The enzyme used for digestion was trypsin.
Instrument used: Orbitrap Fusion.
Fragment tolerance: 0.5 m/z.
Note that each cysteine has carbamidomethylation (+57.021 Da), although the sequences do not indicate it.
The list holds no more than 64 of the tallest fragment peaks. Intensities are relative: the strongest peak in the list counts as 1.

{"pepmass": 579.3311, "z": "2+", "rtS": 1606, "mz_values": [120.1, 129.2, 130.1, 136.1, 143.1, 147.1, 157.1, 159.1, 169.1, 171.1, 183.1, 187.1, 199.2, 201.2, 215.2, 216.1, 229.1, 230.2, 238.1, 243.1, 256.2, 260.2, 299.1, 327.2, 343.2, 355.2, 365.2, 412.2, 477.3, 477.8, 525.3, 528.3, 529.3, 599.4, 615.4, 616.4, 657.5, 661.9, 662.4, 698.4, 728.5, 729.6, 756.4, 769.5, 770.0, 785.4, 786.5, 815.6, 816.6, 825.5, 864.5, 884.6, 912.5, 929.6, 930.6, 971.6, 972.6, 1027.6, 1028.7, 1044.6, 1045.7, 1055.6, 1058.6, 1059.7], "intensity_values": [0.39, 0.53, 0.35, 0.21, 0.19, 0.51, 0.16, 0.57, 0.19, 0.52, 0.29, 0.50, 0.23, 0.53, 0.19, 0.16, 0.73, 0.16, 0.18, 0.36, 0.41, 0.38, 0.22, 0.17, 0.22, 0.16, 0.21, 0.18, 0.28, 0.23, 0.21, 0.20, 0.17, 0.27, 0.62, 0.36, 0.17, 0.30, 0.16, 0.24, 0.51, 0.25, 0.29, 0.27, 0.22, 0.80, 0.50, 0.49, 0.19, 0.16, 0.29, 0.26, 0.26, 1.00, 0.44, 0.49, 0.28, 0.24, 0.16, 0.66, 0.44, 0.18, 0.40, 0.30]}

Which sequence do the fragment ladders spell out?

The precursor ion at m/z 579.3311 carries charge 2+, so its neutral mass is 1156.648 Da.

Reading the y ions from the C-terminus, with water plus a proton (19.018) as the start:
y1 147.1: +128.1 = K/Q
y2 260.2: +113.1 = L/I
y 615.4: +355.2 = residues left unassigned
y 728.5: +113.1 = L/I
y 815.6: +87.1 = S
y 929.6: +114.0 = N
y 1044.6: +115.0 = D
Beyond the last y ion, up to the whole peptide (MH+): 113.1 = L/I

b ions, from the N-terminus, starting at a proton (1.007):
b2 229.1: +228.1 = a gap consistent with D + L/I, or E + V, or M + P, or N + N
b3 343.2: +114.1 = N
b 657.5: +314.3 = a gap consistent with K/Q + W
b 785.4: +127.9 = K/Q
End of the b ladder to MH+ - H2O: 354.2 = residues left unassigned

The complement of y 615.4 lies 114.2 from b 657.5: N
The complement of y 260.2 lies 113.1 from b 785.4: L/I

The matched peptide is LDNSLNQILK, calculated mass 1156.645 Da. Telling L from I or K from Q takes more than these masses.

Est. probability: 0.99
Fragment matches: 129.2 [y1-H2O], 147.1 [y1], 201.2 [a2], 229.1 [b2], 260.2 [y2], 343.2 [b3], 355.2 [y3-H2O], 412.2 [b4-H2O], 525.3 [b5-H2O], 615.4 [y5], 657.5 [b6], 728.5 [y6], 729.6 [y6 isotope], 785.4 [b7], 786.5 [b7 isotope], 815.6 [y7], 816.6 [y7 isotope], 912.5 [y8-NH3], 929.6 [y8], 930.6 [y8 isotope], 1027.6 [y9-NH3], 1028.7 [y9-NH3 isotope], 1044.6 [y9], 1045.7 [y9 isotope]